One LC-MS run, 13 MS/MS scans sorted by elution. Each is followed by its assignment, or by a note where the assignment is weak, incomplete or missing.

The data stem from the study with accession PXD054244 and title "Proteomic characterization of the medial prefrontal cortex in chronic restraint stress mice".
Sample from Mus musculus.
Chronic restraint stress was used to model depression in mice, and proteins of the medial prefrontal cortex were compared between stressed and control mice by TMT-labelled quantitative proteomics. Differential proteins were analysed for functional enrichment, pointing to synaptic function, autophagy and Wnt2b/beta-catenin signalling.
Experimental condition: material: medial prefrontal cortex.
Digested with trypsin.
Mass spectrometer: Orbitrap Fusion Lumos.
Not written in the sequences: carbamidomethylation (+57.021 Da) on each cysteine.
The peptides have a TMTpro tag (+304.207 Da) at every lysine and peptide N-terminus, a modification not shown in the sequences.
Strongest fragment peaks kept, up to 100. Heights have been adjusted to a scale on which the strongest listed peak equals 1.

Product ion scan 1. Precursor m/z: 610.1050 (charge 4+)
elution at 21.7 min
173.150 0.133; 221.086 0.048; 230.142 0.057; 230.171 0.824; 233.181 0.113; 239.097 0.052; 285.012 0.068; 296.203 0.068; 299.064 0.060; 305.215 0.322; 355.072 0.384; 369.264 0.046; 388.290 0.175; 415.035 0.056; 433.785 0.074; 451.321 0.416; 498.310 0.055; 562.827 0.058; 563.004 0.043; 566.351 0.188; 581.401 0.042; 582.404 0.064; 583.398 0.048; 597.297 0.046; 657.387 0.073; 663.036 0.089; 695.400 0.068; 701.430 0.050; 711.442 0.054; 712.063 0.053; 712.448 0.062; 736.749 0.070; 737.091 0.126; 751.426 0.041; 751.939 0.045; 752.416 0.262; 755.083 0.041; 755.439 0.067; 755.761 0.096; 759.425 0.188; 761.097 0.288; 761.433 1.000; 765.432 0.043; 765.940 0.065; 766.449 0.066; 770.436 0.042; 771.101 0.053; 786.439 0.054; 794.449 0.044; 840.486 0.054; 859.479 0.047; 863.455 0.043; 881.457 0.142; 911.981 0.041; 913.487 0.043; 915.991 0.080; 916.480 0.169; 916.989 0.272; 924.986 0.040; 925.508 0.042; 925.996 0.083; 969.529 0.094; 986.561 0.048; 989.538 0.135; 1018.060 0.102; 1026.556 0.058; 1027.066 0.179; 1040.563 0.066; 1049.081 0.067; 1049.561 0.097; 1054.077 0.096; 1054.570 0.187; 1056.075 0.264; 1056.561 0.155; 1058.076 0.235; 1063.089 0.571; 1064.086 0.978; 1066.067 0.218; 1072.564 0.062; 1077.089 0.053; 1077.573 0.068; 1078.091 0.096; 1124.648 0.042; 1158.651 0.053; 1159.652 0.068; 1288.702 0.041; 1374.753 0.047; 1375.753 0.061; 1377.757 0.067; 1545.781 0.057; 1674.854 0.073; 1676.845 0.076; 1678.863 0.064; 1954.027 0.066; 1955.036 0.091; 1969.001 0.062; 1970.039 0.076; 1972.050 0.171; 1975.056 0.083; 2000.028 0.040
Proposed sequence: KEEEKEGEDK
Confidence: highly likely, 90%
Identified fragments:
mz,ion
451.321,y(1)
305.215,intact tag
752.416,y(4)
566.351,y(2)
881.457,y(5)
663.036,b(9)^3+
1970.039,b(9)-NH3
433.785,b(2)^2+
657.387,y(6)^2+
695.400,y(3)
562.827,b(4)^2+
498.310,b(3)^2+
786.439,y(8)^2+
369.264,b(1)^2+
863.455,y(5)-H2O
1124.648,b(4)

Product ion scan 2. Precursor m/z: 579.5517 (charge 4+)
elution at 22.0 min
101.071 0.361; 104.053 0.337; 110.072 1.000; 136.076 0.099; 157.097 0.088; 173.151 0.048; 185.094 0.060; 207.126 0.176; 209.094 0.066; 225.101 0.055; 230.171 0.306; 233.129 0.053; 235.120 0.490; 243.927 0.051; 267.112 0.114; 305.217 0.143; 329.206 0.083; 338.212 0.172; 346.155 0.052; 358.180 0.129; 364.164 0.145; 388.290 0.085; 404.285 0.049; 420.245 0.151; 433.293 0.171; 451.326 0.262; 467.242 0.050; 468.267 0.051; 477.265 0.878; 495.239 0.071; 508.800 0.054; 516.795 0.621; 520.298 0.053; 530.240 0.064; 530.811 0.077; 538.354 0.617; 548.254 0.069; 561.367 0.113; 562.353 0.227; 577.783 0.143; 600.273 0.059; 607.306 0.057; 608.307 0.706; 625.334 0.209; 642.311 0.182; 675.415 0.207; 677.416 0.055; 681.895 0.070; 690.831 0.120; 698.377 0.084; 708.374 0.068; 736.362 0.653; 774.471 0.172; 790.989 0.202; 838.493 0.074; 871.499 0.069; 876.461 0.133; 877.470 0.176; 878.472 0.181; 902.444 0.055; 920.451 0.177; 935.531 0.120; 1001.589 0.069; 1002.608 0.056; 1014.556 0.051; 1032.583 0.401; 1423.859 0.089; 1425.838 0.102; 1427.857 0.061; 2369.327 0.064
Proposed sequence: DGMQPSPHEPPYHSK
Confidence: almost certain, 99%
Identified fragments:
mz,ion
110.072,immonium H
477.265,b(2)
608.307,b(3)
736.362,b(4)
516.795,y(6)^2+
538.354,y(2)
235.120,internal PH
1032.583,y(6)
101.071,immonium Q
104.053,immonium M
451.326,y(1)
675.415,y(3)
642.311,b(9)^2+
920.451,b(6)
207.126,internal PH-CO
338.212,y(3)^2+
420.245,b(1)
364.164,internal PHE
305.217,intact tag
577.783,b(8)^2+
358.180,internal PPY
935.531,y(5)
690.831,b(10)^2+
267.112,internal HE
136.076,immonium Y
157.097,internal PS-CO
698.377,y(9)^2+
329.206,y(3)-H2O^2+
495.239,internal PPYH
708.374,a(4)
185.094,internal PS
902.444,b(6)-H2O
225.101,internal HS
346.155,internal PHE-H2O
1014.556,y(6)-H2O
468.267,y(5)^2+

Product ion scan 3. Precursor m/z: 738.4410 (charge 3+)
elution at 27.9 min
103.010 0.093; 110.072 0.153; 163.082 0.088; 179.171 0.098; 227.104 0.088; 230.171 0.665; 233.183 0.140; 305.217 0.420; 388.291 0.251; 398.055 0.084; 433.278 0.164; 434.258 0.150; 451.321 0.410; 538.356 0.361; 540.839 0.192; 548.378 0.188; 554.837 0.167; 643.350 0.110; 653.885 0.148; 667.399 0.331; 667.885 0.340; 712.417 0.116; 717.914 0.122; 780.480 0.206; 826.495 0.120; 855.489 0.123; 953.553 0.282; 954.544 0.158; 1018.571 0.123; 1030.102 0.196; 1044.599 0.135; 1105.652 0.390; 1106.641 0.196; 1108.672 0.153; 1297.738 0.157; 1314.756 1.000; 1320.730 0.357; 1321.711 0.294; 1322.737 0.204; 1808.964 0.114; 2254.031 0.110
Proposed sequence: ENKQPEVLESK
Confidence: almost certain, 99%
Identified fragments:
mz,ion
305.217,intact tag
451.321,y(1)
1105.652,y(7)
538.356,y(2)
667.885,b(6)^2+
667.399,y(3)
780.480,y(4)
554.837,b(4)^2+
1108.672,b(4)
434.258,b(1)

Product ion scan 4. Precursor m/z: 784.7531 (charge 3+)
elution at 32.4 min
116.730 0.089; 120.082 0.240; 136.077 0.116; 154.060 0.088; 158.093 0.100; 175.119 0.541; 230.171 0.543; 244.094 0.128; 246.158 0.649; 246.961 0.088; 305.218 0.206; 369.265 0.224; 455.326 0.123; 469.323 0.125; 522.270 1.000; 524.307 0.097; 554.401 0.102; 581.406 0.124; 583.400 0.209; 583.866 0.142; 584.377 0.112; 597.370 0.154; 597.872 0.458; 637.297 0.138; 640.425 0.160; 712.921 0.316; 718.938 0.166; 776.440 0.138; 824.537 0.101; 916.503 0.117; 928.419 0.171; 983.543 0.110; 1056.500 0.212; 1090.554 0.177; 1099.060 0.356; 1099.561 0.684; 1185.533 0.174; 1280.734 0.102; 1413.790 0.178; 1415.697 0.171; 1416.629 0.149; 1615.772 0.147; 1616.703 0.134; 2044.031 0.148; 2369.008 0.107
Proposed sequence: KSLTEEQYQDFEAR
Confidence: almost certain, 99%
Identified fragments:
mz,ion
522.270,y(4)
246.158,y(2)
175.119,y(1)
712.921,b(7)^2+
120.082,immonium F
369.265,b(1)^2+
305.218,intact tag
1185.533,y(9)
928.419,y(7)
637.297,y(5)
469.323,b(3)^2+
136.077,immonium Y
584.377,b(5)^2+
158.093,y(1)-NH3

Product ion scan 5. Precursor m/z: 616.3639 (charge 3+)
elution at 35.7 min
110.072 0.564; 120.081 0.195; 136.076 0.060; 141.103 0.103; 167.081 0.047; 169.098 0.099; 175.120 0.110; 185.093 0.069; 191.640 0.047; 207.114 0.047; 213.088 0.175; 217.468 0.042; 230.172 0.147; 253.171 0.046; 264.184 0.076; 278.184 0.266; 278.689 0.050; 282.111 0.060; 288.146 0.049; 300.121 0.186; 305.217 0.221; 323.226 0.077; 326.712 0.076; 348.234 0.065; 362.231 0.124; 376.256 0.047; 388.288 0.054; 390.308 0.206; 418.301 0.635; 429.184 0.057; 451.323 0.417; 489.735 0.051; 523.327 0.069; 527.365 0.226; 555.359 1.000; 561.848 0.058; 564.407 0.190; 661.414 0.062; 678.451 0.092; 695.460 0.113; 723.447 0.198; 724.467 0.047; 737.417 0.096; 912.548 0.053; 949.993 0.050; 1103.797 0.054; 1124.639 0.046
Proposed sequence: LHPAPDSFNLK
Confidence: almost certain, 99%
Identified fragments:
mz,ion
555.359,b(2)
418.301,b(1)
110.072,immonium H
451.323,y(1)
278.184,b(2)^2+
527.365,a(2)
305.217,intact tag
390.308,a(1)
723.447,b(4)
120.081,immonium F
564.407,y(2)
300.121,internal PDS
213.088,internal PD
362.231,b(4)^2+
695.460,a(4)
141.103,internal PA-CO
169.098,internal PA
678.451,y(3)
326.712,b(3)^2+
185.093,internal PD-CO
282.111,internal PDS-H2O
912.548,y(5)
1124.639,y(7)

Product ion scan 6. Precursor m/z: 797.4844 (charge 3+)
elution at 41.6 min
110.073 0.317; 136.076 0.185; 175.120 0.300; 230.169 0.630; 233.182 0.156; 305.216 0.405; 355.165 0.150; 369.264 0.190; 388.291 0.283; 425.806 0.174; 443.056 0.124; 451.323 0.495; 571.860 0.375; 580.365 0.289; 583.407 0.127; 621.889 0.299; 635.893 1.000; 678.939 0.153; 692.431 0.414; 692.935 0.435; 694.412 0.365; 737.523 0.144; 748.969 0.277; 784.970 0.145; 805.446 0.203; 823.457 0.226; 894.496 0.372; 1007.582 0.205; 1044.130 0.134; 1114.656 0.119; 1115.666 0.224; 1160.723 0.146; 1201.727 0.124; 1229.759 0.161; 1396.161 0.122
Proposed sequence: KLYEQILAENEK
Confidence: highly likely, 90%
Identified fragments:
mz,ion
635.893,b(5)^2+
451.323,y(1)
692.935,b(6)^2+ isotope
692.431,b(6)^2+
305.216,intact tag
571.860,b(4)^2+
894.496,y(5)
694.412,y(3)
580.365,y(2)
748.969,b(7)^2+
823.457,y(4)
1007.582,y(6)
805.446,y(4)-H2O
369.264,b(1)^2+
136.076,immonium Y
425.806,b(2)^2+
737.523,b(1)

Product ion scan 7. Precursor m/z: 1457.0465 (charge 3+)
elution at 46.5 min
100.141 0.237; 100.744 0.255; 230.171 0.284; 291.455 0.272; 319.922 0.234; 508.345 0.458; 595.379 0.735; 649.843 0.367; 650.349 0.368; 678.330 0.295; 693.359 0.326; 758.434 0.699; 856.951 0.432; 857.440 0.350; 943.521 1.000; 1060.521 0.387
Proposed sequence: KEDSDDSLVDYGEGVNGQFNEDGSFIGQYSGK
Confidence: about even, 60%
Identified fragments:
mz,ion
943.521,y(6)
595.379,y(3)
758.434,y(4)
508.345,y(2)
856.951,b(10)^2+
650.349,b(6)^2+ isotope
649.843,b(6)^2+
693.359,b(7)^2+

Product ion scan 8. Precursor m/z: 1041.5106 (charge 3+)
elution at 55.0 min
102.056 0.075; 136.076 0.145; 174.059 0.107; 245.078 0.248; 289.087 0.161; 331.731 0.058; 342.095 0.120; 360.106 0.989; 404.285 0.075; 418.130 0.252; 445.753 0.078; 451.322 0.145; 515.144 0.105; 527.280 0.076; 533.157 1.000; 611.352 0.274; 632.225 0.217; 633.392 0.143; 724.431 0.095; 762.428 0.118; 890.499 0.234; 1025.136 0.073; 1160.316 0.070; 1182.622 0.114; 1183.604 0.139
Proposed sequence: VTQEQYELYCEMGSTFQLCK
Confidence: highly likely, 90%
Identified fragments:
mz,ion
611.352,y(2)
890.499,b(5)
136.076,immonium Y
451.322,y(1)
633.392,b(3)
762.428,b(4)
724.431,y(3)
404.285,b(1)
102.056,immonium E

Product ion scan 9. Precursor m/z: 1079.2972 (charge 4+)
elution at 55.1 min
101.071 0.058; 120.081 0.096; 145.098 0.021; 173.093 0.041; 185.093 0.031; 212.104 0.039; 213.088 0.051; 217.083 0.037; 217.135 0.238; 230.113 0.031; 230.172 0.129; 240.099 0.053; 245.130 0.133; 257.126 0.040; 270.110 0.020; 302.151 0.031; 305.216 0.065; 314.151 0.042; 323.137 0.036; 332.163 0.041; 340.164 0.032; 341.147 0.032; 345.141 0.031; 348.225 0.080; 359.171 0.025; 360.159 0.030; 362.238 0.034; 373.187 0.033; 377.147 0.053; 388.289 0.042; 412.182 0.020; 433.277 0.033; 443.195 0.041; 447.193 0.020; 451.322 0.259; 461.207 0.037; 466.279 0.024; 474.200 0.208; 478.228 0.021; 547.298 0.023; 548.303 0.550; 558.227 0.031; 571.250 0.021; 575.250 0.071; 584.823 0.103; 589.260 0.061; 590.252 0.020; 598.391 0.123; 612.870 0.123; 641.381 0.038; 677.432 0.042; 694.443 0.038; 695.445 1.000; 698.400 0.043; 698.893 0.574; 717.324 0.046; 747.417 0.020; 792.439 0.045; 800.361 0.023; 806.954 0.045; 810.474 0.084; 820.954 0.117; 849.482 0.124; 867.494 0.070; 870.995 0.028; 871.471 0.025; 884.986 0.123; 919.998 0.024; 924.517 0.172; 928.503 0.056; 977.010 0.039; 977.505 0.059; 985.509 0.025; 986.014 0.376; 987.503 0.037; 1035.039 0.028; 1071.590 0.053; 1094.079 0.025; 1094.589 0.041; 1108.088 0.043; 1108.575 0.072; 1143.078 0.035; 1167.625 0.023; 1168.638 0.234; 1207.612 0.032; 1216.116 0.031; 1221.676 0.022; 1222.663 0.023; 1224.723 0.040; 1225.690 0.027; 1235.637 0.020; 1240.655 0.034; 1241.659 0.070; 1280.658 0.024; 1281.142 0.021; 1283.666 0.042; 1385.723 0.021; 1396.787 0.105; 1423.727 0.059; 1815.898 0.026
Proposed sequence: GADPFKGDPFQSDPFSEQQTAATDPFGGDPFK
Confidence: almost certain, 99%
Identified fragments:
mz,ion
695.445,y(3)
698.893,b(8)^2+
548.303,b(3)
986.014,b(13)^2+
451.322,y(1)
217.135,internal PF-CO
1168.638,y(8)
474.200,internal PFGGD
924.517,y(6)
245.130,internal PF
849.482,y(5)-H2O
884.986,b(11)^2+
598.391,y(2)
612.870,b(6)^2+
820.954,b(10)^2+
1396.787,b(8)
584.823,y(8)^2+
120.081,immonium F
810.474,y(4)
348.225,y(3)^2+
575.250,internal PFQSD
867.494,y(5)
305.216,intact tag
977.505,b(13)-NH3^2+
101.071,immonium Q
928.503,b(12)^2+
377.147,internal FGGD
1071.590,y(7)
213.088,internal DP
717.324,internal PFSEQQ
1283.666,y(9)
314.151,internal PFS-H2O
677.432,y(3)-H2O
173.093,internal TA
332.163,internal PFS
1224.723,b(6)
257.126,internal QQ
977.010,b(13)-H2O^2+
212.104,internal QT-H2O
641.381,b(7)^2+
217.083,internal SE
461.207,internal PFSE
1143.078,b(16)-NH3^2+
362.238,b(1)
373.187,internal PFQ
433.277,b(2)
230.113,internal QT
185.093,internal DP-CO
302.151,internal PFG
1216.116,b(17)^2+
345.141,internal SEQ
360.159,internal DPF
359.171,internal PFGG
145.098,internal TA-CO
571.250,internal PFGGDP
747.417,b(9)^2+
270.110,internal GDP
447.193,internal SDPF

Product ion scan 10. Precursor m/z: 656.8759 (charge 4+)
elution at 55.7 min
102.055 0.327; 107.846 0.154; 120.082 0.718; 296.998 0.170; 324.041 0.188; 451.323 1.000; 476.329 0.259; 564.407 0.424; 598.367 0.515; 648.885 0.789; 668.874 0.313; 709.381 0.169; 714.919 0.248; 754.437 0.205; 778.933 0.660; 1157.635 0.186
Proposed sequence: TLKEDTMEVEEFLK
Confidence: highly likely, 90%
Identified fragments:
mz,ion
451.323,y(1)
648.885,b(6)^2+
120.082,immonium F
778.933,b(8)^2+
598.367,b(5)^2+
564.407,y(2)
102.055,immonium E
476.329,b(3)^2+

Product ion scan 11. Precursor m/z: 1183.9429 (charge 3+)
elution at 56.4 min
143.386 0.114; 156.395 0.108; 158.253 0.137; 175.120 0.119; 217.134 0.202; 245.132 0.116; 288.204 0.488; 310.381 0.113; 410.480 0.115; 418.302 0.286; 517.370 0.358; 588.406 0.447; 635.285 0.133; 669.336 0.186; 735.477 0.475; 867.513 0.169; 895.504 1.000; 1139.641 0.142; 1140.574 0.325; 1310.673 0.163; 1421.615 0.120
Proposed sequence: LVAFCPFSSSQVALENANAVSEGVVHEDLR
Confidence: highly likely, 90%
Identified fragments:
mz,ion
895.504,b(5)
288.204,y(2)
735.477,b(4)
588.406,b(3)
517.370,b(2)
1140.574,y(10)
418.302,b(1)
217.134,internal PF-CO
669.336,y(5)
867.513,a(5)
1310.673,y(12)
1139.641,b(7)
175.120,y(1)
245.132,internal PF

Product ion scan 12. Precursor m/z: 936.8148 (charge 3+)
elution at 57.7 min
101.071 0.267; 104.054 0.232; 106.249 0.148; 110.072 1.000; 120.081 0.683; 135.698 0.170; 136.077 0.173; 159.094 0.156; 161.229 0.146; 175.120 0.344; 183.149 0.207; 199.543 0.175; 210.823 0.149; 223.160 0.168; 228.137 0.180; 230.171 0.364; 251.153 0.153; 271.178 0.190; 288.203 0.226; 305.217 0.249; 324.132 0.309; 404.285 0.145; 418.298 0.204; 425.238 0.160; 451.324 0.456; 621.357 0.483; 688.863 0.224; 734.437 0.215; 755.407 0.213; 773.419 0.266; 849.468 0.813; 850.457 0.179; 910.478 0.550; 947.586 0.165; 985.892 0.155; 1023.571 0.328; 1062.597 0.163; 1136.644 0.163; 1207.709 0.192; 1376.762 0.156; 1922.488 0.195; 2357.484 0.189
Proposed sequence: TNTLDMQSSGFDALLHEVQEIR
Confidence: highly likely, 90%
Identified fragments:
mz,ion
110.072,immonium H
849.468,b(5)
120.081,immonium F
910.478,y(7)
621.357,b(3)
175.120,y(1)
1023.571,y(8)
101.071,immonium Q
773.419,y(6)
305.217,intact tag
104.054,immonium M
288.203,y(2)
734.437,b(4)
755.407,y(6)-H2O
271.178,y(2)-NH3
228.137,internal VQ
1136.644,y(9)
251.153,internal LH

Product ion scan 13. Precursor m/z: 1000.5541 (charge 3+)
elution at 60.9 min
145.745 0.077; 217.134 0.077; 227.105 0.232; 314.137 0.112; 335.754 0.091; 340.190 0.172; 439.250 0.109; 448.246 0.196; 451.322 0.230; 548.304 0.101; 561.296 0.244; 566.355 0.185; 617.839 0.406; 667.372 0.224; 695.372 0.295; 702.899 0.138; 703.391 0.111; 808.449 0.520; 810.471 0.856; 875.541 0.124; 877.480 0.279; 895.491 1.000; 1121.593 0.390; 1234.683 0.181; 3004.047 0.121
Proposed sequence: NEFLSPELVAAASAVADSLPFDK
Confidence: highly likely, 90%
Identified fragments:
mz,ion
895.491,b(5)
810.471,y(4)
808.449,b(4)
1121.593,b(7)
695.372,b(3)
877.480,b(5)-H2O
227.105,internal PE
451.322,y(1)
667.372,a(3)
566.355,y(2)
1234.683,b(8)
340.190,internal PEL
314.137,internal SPE
548.304,b(2)